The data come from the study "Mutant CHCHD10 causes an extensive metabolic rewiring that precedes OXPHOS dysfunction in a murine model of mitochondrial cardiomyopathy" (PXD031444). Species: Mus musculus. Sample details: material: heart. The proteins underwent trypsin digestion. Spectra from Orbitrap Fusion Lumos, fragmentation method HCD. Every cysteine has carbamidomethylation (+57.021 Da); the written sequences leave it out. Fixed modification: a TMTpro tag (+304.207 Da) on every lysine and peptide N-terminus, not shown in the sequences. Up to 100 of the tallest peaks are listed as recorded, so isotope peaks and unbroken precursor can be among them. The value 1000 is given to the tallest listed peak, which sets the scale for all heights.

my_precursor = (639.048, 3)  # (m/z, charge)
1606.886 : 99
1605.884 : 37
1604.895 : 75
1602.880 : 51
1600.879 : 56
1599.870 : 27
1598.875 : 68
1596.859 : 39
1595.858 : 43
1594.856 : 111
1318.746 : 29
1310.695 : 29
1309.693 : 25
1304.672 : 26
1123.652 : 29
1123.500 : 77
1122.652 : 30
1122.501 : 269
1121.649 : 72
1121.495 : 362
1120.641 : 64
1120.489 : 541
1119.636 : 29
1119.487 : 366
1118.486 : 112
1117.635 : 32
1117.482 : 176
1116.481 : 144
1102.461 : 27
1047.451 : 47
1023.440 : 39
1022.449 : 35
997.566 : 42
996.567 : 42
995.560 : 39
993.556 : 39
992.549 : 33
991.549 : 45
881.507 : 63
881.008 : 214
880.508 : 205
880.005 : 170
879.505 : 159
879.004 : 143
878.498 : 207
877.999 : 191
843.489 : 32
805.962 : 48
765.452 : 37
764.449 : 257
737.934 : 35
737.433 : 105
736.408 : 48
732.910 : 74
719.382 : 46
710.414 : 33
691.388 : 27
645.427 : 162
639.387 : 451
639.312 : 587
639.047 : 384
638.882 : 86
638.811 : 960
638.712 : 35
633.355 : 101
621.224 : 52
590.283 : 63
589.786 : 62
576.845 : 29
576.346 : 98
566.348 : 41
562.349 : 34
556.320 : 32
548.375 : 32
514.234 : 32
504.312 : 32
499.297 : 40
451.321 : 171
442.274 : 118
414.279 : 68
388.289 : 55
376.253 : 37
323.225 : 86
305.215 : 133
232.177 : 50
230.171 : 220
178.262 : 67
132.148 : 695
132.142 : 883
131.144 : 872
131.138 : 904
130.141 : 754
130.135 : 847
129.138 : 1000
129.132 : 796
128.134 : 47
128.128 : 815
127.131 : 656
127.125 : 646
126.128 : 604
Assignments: 451.32 [y1 +K]; 566.35 [y2 +D]; 764.45 [y4 +PT]; 737.43 [y8^2+]; 442.27 [b1 +H]; 499.30 [b2 +G]; 556.32 [b3 +G]; 719.38 [b4 +Y]; 576.35 [b5^2+ +K]; 732.91 [b8^2+ +PTD]; 414.28 [a1]; 691.39 [a4]; 639.05 [parent^3+]; 305.22 [tag ion]; 126.13 [reporter ion]; 127.13 [reporter ion]; 127.13 [reporter ion]; 128.13 [reporter ion]; 128.13 [reporter ion]; 129.13 [reporter ion]; 129.14 [reporter ion]; 130.14 [reporter ion]; 130.14 [reporter ion]; 131.14 [reporter ion]; 131.14 [reporter ion]; 132.14 [reporter ion]; 132.15 [reporter ion]; 576.85 [b5^2+ isotope]; 639.39 [parent^3+ isotope]; 737.93 [y8^2+ isotope]; 765.45 [y4 isotope]
Assignment: HGGYKPTDK
P(correct): 99%
Molecular formula: C68[13C]21H142N16[15N]6O23
Calculated mass: 1914.1145 Da
Share of listed intensity explained: 60%
Cleavages seen: 7 of 8
Protein match: Creatine kinase M-type (Ckm, P07310)
Location: 97-105
Precursor neutral mass: 1914.122 Da
Order not fixed by the main ion series: P6-T7